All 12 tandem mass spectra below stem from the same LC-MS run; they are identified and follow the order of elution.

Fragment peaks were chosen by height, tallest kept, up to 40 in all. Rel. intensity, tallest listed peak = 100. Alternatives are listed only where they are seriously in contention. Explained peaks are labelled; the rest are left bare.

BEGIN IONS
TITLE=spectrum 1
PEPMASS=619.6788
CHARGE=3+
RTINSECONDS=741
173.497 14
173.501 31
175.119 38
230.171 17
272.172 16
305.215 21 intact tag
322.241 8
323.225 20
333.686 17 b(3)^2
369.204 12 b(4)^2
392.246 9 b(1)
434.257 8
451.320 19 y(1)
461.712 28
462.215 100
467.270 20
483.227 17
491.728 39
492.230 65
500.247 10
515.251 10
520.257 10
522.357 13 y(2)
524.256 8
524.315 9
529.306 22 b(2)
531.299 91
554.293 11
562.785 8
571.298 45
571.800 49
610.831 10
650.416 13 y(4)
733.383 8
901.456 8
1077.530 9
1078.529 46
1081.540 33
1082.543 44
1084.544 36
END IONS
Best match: [+304.2071]-SHHANSPTAGAAK[+304.2071] [probable, 90%]
Molecular formula: C67[13C]14H131N21[15N]4O24
Cleavages seen: 7 of 12

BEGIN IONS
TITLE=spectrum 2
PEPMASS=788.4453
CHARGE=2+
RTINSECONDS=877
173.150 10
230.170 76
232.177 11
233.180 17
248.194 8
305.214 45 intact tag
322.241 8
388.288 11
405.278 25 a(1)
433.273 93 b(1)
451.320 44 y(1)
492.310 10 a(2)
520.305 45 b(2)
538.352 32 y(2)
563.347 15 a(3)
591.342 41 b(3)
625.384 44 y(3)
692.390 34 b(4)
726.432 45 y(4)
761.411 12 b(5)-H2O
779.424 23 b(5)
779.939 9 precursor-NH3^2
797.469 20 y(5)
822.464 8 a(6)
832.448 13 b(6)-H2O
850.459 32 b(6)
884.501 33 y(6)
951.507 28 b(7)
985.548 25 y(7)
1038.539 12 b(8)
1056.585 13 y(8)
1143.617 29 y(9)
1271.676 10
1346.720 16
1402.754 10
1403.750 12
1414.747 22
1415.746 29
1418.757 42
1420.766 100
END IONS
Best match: [+304.2071]-QSATSATSSK[+304.2071] [secure, 99%]
Molecular formula: C53[13C]14H116N14[15N]4O24
Cleavages seen: 9 of 9

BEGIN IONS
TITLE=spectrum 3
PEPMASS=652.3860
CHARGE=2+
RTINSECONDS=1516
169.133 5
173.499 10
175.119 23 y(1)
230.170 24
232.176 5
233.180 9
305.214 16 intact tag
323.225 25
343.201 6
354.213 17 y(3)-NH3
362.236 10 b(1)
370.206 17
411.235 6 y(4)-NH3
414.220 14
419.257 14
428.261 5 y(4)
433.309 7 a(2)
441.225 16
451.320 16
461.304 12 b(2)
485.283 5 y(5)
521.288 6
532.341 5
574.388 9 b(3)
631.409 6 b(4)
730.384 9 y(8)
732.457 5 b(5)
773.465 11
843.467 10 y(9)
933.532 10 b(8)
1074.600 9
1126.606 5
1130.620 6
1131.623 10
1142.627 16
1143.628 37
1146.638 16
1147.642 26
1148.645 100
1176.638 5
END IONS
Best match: [+304.2071]-GVIGTSGGPVR [secure, 99%]
Molecular formula: C50[13C]7H99N15[15N]2O17
Cleavages seen: 9 of 10

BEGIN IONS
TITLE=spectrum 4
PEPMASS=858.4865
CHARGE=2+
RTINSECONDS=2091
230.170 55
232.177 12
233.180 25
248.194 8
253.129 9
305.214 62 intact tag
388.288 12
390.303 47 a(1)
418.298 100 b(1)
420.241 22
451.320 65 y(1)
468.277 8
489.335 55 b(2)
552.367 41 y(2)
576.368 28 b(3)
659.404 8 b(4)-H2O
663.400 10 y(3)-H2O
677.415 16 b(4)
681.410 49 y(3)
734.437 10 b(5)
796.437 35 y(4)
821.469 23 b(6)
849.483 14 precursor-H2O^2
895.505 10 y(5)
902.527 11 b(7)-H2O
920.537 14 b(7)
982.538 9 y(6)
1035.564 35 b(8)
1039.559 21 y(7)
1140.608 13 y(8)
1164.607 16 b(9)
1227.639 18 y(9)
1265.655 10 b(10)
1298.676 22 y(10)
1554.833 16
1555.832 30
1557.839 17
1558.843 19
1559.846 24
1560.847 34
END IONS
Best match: [+304.2071]-LASTGSVDETK[+304.2071] [secure, 99%]
Molecular formula: C61[13C]14H128N14[15N]4O26
Cleavages seen: 10 of 10

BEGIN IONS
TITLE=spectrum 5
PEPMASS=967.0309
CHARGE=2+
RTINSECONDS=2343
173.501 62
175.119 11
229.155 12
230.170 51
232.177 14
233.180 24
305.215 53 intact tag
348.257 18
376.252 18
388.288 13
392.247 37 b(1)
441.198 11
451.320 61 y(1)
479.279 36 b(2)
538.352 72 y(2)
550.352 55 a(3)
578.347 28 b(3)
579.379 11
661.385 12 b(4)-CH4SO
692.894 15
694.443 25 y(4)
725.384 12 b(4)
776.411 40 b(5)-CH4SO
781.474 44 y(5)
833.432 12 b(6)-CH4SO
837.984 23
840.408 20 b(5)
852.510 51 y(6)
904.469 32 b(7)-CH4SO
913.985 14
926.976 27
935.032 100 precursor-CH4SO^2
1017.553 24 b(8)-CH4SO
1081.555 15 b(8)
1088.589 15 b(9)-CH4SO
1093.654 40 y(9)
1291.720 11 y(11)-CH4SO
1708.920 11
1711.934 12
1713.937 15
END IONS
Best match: [+304.2071]-SSVM[+15.9949]DGAIASGVSK[+304.2071] [secure, 99%]
Molecular formula: C69[13C]14H143N17[15N]4O28S
Cleavages seen: 10 of 13

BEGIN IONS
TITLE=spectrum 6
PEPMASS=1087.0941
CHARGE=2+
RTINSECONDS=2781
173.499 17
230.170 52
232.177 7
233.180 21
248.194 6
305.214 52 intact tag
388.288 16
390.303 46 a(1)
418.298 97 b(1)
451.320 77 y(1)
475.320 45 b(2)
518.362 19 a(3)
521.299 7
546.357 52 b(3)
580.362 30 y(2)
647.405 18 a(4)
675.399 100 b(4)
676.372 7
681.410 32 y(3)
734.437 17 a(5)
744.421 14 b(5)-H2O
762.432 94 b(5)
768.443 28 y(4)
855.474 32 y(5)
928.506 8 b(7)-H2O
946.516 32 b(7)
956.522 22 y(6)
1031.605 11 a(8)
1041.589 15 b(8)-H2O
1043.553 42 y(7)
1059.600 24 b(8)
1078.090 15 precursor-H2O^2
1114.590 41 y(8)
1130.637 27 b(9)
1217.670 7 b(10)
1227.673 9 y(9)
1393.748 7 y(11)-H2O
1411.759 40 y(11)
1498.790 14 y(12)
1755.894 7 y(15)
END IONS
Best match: [+304.2071]-LGAESPSIASTSSTEK[+304.2071] [secure, 99%]
Molecular formula: C80[13C]14H159N19[15N]4O34
Cleavages seen: 14 of 15

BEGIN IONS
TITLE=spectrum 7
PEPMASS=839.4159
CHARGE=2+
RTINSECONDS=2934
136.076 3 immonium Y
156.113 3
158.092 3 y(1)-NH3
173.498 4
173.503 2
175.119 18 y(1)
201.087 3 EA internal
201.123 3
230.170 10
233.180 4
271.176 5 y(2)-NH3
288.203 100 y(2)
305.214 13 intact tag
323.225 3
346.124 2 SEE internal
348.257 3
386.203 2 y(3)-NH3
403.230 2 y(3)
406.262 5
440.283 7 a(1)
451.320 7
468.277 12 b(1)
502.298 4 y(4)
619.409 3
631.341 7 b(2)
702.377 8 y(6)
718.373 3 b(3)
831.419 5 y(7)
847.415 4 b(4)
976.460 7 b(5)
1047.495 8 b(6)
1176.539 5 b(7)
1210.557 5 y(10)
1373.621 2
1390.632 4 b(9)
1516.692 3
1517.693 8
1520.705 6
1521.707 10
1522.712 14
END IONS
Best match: [+304.2071]-YYSEEAEVDLR [secure, 99%]
Molecular formula: C68[13C]7H113N15[15N]2O26
Cleavages seen: 10 of 10

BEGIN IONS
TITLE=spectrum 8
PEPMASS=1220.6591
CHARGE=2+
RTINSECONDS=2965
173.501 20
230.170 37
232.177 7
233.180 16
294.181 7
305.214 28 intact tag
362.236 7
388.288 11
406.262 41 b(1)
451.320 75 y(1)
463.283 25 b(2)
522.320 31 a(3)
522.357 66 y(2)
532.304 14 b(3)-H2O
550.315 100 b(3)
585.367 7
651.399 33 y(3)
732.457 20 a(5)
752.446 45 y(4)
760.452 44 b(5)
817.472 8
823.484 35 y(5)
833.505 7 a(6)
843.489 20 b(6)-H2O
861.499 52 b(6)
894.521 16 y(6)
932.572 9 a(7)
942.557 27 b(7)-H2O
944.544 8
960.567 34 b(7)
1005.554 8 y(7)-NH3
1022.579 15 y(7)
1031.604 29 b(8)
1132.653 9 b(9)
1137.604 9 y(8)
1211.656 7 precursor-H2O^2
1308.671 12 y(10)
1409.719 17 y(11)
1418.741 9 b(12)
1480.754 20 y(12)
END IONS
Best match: [+304.2071]-TGSPLTVATGNDQAATEAK[+304.2071] [secure, 99%]
Molecular formula: C91[13C]14H176N24[15N]4O37
Cleavages seen: 16 of 18

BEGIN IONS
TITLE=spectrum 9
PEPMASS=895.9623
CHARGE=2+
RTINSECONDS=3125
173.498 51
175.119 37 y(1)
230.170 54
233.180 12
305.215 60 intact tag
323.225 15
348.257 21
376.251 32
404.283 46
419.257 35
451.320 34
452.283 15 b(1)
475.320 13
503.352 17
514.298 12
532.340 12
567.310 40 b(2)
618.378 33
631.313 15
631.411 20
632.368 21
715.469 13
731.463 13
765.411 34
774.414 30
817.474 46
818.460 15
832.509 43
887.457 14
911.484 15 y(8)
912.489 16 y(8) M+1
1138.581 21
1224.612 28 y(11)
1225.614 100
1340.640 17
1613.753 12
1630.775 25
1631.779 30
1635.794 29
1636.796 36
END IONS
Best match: [+304.2071]-FDSPESHVGVAWR [probable, 90%]
Molecular formula: C75[13C]7H120N20[15N]2O23
Cleavages seen: 4 of 12

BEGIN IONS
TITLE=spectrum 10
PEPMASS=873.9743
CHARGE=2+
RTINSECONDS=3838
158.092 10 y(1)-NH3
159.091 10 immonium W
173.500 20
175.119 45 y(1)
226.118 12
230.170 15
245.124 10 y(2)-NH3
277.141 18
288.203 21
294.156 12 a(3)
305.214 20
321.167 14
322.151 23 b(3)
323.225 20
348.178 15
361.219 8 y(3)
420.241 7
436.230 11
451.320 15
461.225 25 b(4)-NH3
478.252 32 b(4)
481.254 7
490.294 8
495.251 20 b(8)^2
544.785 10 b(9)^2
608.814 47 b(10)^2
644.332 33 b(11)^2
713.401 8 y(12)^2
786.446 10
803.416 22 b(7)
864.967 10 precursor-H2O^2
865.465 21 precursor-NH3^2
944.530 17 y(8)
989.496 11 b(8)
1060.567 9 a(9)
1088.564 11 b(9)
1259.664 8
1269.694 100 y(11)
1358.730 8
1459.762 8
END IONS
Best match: [+42.0106]-AAHRPVEWVQAVVSR [secure, 99%]
Molecular formula: C78H123N25O21
Cleavages seen: 9 of 14

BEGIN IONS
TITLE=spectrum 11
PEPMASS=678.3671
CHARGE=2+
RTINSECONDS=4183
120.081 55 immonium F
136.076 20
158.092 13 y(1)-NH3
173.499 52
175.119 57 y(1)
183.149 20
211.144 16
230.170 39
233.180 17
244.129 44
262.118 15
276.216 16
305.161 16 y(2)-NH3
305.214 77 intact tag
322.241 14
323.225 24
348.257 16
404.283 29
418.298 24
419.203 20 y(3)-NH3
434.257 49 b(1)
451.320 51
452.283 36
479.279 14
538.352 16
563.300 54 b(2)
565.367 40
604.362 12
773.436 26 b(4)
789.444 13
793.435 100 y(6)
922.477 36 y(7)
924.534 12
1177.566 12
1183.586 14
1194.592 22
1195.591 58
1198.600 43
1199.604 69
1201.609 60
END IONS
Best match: [+304.2071]-EEPLFNFR [probable, 95%]
Molecular formula: C57[13C]7H95N13[15N]2O17
Cleavages seen: 4 of 7

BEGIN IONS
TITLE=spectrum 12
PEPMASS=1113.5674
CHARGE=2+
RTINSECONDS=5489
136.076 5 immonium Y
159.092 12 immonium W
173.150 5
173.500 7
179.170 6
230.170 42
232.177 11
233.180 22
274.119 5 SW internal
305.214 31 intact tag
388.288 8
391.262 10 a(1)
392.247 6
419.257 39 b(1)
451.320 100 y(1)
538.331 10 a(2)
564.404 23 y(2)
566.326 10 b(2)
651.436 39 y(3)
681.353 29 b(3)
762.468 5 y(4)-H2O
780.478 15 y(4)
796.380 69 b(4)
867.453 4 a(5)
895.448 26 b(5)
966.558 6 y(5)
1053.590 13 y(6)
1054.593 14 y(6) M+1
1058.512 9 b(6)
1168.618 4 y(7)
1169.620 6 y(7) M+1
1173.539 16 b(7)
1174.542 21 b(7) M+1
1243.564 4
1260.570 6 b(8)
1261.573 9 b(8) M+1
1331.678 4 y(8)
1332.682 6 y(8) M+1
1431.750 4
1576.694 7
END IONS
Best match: [+304.2071]-NFDDVYDSWESIK[+304.2071] [secure, 99%]
Molecular formula: C89[13C]14H150N18[15N]4O32
Cleavages seen: 12 of 12

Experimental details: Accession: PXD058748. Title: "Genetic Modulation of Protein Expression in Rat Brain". The sample under study is from Rattus norvegicus. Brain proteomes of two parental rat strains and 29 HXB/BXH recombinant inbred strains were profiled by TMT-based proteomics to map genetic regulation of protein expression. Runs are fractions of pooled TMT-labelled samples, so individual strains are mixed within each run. Digestion was done with trypsin. The mass spectrometer used was Orbitrap Fusion, with HCD as the fragmentation method.